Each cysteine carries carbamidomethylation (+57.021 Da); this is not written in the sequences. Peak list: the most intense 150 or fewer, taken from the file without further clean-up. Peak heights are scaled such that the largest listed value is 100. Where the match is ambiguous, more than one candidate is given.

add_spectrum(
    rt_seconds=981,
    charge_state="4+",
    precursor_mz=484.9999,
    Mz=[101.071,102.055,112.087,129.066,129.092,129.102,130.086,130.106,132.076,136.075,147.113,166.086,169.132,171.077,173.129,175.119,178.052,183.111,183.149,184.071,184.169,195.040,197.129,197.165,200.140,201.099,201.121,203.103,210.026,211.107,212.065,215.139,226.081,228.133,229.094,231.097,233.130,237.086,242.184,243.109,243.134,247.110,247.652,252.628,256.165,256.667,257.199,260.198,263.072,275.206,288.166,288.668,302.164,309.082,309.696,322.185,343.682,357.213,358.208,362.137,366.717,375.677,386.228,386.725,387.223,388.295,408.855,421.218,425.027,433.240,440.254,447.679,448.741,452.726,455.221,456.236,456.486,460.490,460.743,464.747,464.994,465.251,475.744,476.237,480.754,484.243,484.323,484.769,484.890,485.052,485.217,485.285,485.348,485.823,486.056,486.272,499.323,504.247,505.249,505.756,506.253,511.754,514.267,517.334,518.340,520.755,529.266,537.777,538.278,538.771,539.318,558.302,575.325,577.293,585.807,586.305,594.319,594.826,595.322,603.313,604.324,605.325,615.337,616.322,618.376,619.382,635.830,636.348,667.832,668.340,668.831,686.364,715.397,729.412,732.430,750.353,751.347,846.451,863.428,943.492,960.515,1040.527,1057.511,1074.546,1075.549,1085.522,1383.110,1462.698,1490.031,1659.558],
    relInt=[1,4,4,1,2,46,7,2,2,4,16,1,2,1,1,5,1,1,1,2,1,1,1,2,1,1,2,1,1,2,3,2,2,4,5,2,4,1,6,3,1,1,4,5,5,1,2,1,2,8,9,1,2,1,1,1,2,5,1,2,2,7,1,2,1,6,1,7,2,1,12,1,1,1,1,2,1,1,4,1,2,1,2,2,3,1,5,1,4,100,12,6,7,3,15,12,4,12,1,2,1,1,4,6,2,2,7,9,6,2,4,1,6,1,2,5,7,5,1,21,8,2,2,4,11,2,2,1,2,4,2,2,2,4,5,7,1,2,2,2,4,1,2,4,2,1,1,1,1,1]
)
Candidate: KIDM[+15.9949]VM[+15.9949]INNNNTELKK
ID confidence: 99%
Mods: oxidation on M4 and oxidation on M6
Elemental formula: C80H141N23O28S2
Monoisotopic mass: 1935.9758 Da
Error: -2.7 ppm
Intensity explained: 43%
Bonds covered: 14 of 15
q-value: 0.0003
Protein match: Oligopeptide-binding protein OppA (oppA, P24141)
Organism: Bacillus subtilis
Order not fixed by the main ion series: K1-I2
Fragment matches: Imm-E 102.055; y1-H2O+ 129.102; y1-NH3+ 130.086; y1-H2O+ iso1 130.106; y1+ 147.113; int. IN-CO 200.140; int. TE-CO 203.103; int. EL-CO 215.139; int. IN 228.133; int. NN 229.094; int. TE 231.097; b2+ 242.184; int. EL 243.134; int. M[+15.9949]V 247.110; b4++ 252.628; y2-H2O+ 257.199; y2+ 275.206; b5++ 302.164; y5++ 309.696; b3+ 357.213; y6-NH3++ 358.208; int. DM[+15.9949]V 362.137; y6++ 366.717; b6++ 375.677; y3+ 388.295; y8++ 480.754; y4-H2O+ 499.323; b4+ 504.247; b4+ iso1 505.249; y4+ 517.334; y4+ iso1 518.340; y9-NH3++ 529.266; y9++ 537.777; y9++ iso1 538.278; b5-CH4SO+ 539.318; y10-NH3++ 585.807; y10++ 594.319; y10++ iso1 594.826; b5+ 603.313; y5+ 618.376; y5+ iso1 619.382; y11++ 667.832; y6-NH3+ 715.397; y6+ 732.430; b6+ 750.353; y7+ 846.451; b7+ 863.428; y8-NH3+ 943.492; y8+ 960.515; y9-NH3+ 1057.511; y9+ 1074.546; y9+ iso1 1075.549

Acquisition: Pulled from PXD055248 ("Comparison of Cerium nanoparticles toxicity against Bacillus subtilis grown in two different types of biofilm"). Biological source: Bacillus subtilis. The sample: strain: NCIB3610. The proteins underwent trypsin digestion. Mass spectrometer used: Q Exactive.